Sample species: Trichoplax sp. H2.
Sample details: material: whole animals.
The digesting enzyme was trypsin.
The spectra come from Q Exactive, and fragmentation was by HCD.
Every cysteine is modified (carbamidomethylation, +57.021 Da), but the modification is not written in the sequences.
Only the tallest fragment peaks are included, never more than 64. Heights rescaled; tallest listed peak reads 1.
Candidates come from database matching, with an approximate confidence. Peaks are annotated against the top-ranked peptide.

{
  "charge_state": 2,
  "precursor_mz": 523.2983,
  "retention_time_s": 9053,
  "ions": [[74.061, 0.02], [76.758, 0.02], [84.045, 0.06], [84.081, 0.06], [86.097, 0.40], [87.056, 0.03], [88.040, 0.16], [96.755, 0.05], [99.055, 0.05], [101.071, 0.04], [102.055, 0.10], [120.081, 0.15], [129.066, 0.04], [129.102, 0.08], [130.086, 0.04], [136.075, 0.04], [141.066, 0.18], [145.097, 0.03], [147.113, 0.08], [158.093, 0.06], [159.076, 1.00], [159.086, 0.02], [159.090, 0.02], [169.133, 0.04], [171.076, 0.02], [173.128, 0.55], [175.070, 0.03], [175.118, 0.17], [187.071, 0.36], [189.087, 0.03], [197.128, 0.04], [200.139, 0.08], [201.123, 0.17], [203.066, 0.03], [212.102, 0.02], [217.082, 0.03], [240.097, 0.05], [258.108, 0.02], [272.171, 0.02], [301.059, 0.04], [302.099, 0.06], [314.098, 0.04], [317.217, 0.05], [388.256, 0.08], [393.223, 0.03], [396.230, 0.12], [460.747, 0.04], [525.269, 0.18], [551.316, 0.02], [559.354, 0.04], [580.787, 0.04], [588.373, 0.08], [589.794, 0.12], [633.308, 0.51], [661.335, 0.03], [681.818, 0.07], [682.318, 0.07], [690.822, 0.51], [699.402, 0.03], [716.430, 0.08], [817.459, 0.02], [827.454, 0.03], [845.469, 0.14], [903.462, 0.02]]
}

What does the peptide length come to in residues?
10 residues in total.

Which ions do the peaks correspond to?
y1 (147.113) | y3 (317.217) | y4 (388.256) | y6 (588.373) | y7 (716.430) | y8 (845.469) | b2 (201.123) | y1-H2O (129.102) | y1-NH3 (130.086) | y7-NH3 (699.402) | y8-H2O (827.454) | a2 (173.128) | E-H2O immonium (84.045) | K-NH3 immonium (84.081) | L/I immonium (86.097) | Q immonium (101.071) | E immonium (102.055)

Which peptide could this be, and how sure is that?
SLEQSIAGLK, probability 99%

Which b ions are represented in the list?
b2.

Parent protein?
Actin-related protein 2/3 complex subunit (TRIADDRAFT_60814, B3S988, Trichoplax adhaerens), residues 362 to 371.

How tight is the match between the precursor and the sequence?
The theoretical value, m/z 523.2980, yields a relative error of +0.5 ppm.

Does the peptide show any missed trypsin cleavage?
Count: 0.